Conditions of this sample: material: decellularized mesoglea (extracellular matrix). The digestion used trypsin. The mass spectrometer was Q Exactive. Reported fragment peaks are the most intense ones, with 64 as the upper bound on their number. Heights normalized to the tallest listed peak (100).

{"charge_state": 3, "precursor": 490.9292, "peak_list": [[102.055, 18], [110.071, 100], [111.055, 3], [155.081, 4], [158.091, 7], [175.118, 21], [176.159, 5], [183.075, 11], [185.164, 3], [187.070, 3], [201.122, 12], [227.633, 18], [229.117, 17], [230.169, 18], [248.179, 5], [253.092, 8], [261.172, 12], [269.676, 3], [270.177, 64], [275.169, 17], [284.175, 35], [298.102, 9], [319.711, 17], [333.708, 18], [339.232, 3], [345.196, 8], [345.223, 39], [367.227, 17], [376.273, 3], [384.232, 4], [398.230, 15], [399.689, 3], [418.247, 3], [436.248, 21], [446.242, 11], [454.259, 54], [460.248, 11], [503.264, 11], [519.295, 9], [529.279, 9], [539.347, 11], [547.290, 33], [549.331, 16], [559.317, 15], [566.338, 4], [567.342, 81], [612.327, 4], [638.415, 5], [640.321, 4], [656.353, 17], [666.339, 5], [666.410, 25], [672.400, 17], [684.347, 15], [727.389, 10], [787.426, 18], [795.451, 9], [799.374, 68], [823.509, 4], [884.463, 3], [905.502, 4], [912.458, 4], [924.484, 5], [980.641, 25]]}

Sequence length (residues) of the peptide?
The peptide has 11 residues.

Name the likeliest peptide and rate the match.
(tmt)-DTTHDLVDGLR (0.99)

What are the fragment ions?
  175.12 y1
  345.22 y3
  460.25 y4
  559.32 y5
  672.40 y6
  787.43 y7
  924.48 y8
  345.20 b1
  446.24 b2
  547.29 b3
  684.35 b4
  799.37 b5
  912.46 b6
  158.09 y1-17
  529.28 b3-18
  666.34 b4-18
  418.25 a2
  519.30 a3
  656.35 a4
  884.46 a6
  110.07 imm. H
  230.17 tag ion